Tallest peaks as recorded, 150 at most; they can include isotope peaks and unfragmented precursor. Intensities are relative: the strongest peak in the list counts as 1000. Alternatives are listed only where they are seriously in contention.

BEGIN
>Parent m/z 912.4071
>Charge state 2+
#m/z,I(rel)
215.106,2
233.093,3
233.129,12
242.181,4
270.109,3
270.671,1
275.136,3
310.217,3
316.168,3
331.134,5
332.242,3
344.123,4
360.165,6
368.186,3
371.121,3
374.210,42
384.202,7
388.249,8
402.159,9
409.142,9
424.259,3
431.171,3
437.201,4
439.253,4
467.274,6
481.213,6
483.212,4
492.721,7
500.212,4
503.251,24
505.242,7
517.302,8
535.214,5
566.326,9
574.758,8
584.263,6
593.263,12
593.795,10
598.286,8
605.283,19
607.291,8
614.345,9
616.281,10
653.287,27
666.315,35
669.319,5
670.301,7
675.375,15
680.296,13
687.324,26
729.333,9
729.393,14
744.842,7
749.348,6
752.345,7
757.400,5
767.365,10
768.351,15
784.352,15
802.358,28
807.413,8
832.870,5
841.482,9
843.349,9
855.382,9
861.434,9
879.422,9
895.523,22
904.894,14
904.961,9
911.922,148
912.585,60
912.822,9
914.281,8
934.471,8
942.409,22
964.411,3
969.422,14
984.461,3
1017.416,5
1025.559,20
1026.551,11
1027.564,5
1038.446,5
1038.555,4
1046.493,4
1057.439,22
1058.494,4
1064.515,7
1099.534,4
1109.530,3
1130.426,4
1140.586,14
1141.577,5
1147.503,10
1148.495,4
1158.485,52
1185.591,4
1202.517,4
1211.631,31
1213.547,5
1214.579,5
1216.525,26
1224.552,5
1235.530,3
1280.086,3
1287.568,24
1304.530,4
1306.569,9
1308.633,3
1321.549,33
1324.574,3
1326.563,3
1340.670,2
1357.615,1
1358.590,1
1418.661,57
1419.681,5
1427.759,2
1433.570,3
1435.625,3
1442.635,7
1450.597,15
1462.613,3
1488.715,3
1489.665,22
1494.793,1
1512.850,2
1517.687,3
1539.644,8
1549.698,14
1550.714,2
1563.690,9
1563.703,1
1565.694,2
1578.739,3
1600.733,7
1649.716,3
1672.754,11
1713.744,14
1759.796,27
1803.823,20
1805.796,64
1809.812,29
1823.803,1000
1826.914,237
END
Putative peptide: M[Oxidation]LLEYTDSSYDEK[Carboxymethyl]R, 35%
Precursor neutral mass: 1822.800 Da
Ions assigned:
y4	605.283
y5	768.351
y6	855.382
y7	942.409
y8	1057.439
y9	1158.485
y10	1321.549
y11	1450.597
y12	1563.690
b3	374.210
b4	503.251
b5	666.315
b6	767.365
b8	969.422
y10-NH3	1304.530
y11-NH3	1433.570
b4-CH4SO	439.253
b6-H2O	749.348
b9-H2O	1038.446
a2	233.129
prec	1823.803

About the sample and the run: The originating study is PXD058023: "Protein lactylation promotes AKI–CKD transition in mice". The sample originates from Mus musculus. Sample conditions: material: kidney. Protein cleavage by trypsin. Run on timsTOF Pro. Note that fragments of known charge are reported as if singly charged.